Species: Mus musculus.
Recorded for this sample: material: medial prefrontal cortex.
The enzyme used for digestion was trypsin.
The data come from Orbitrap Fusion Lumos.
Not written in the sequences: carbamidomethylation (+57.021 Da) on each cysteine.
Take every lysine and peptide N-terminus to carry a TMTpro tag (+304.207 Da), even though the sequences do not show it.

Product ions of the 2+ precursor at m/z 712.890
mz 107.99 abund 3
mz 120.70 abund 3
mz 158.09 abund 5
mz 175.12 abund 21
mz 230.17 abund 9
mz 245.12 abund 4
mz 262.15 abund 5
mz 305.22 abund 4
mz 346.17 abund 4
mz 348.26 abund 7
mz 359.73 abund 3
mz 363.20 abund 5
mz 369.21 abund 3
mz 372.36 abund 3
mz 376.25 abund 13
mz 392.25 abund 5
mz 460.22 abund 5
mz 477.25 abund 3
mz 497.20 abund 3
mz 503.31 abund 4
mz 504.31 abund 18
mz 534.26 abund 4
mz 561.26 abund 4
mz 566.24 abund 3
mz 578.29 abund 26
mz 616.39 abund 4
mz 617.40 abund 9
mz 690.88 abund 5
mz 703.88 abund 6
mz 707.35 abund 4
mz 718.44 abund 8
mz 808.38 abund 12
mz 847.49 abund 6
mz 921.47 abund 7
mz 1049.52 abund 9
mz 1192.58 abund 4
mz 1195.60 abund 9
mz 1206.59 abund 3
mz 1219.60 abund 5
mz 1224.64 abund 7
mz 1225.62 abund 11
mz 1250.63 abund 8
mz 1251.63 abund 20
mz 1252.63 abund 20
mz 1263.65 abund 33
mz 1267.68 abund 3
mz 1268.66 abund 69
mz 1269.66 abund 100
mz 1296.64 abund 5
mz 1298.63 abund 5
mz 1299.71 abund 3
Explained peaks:
m/z 158.09: y1-NH3
m/z 175.12: y1
m/z 245.12: y2-NH3
m/z 262.15: y2
m/z 305.22: cleaved tag
m/z 346.17: y3-NH3
m/z 348.26: a1
m/z 363.20: y3
m/z 376.25: b1
m/z 460.22: y4-NH3
m/z 477.25: y4
m/z 504.31: b2
m/z 561.26: y5-NH3
m/z 578.29: y5
m/z 617.40: b3
m/z 703.88: p-H2O++
m/z 707.35: y6
m/z 718.44: b4
m/z 808.38: y7
m/z 847.49: b5
m/z 921.47: y8
m/z 1049.52: y9
Sequence: AQITETNTSR
Match confidence: 0.99
PTMs: only the fixed ones
Formula: C52[13C]7H102N16[15N]2O22
Theoretical neutral mass: 1423.7592 Da
From protein: Cyclin-dependent kinase-like 5 (Cdkl5, Q3UTQ8)
Residues: 506-515
Observed mass: 1423.765 Da